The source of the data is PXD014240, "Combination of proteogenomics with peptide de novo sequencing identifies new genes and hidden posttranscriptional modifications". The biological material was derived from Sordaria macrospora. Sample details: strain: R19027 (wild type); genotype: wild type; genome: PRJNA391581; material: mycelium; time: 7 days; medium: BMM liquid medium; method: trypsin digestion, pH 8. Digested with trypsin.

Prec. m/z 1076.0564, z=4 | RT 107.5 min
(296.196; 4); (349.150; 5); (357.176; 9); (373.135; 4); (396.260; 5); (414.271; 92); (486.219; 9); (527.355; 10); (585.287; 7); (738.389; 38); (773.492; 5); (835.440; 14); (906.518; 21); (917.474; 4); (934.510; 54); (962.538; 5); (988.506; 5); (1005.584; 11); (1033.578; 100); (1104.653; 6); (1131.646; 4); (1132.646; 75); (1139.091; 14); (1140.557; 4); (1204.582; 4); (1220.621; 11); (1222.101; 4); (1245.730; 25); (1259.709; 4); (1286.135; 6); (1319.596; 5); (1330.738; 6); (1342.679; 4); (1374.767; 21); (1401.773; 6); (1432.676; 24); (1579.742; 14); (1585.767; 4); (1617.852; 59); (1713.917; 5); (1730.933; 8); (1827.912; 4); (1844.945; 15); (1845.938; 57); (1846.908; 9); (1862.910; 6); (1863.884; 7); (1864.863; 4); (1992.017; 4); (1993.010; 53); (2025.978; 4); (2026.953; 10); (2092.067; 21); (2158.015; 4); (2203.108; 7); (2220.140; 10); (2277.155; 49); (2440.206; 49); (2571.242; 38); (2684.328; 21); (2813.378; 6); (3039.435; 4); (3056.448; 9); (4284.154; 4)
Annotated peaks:
- internal-PVV, 296.196
- internal-YGQ, 349.150
- internal-LEN, 357.176
- internal-ENE, 373.135
- y(4)-H2O, 396.260
- y(4), 414.271
- internal-LENE, 486.219
- y(5), 527.355
- b(7), 738.389
- y(7), 773.492
- b(8), 835.440
- a(9), 906.518
- b(9)-NH3, 917.474
- b(9), 934.510
- y(18)-NH3^2, 988.506
- a(10), 1005.584
- b(10), 1033.578
- a(11), 1104.653
- y(10), 1131.646
- b(11), 1132.646
- y(21)^2, 1139.091
- y(22)^2, 1220.621
- b(12), 1245.730
- y(11), 1259.709
- y(23)^2, 1286.135
- y(12), 1330.738
- b(24)^2, 1342.679
- b(13), 1374.767
- y(13), 1401.773
- b(29)^2, 1585.767
- b(15), 1617.852
- b(16)-NH3, 1713.917
- b(16), 1730.933
- y(17)-H2O, 1827.912
- b(17)-NH3, 1844.945
- y(17), 1845.938
- y(18), 1993.010
- y(19), 2092.067
- y(20)-NH3, 2203.108
- y(20), 2220.140
- y(21), 2277.155
- y(22), 2440.206
- y(23), 2571.242
- b(24), 2684.328
- y(25), 2813.378
- y(27)-NH3, 3039.435
- y(27), 3056.448
Candidate peptides:
1. AAIRDPNPVVVLENELMYGQVFPMSEAAQKDDFVIPIGK (prob. 0.99)
Modifications: none
Elemental formula: C194H306N48O58S2
Monoisotopic mass: 4300.1912 Da
Bond coverage: 24 of 38
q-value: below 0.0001
From protein: Pyruvate dehydrogenase E1 component subunit beta (SMACR_01215, A0A8S8ZN94)
Organism: Sordaria macrospora
Neutral mass: 4300.196 Da
Order not fixed by the main ion series: A1-N7, P23-M24, S25-E26, K30-D32, F33-V34, P36-K39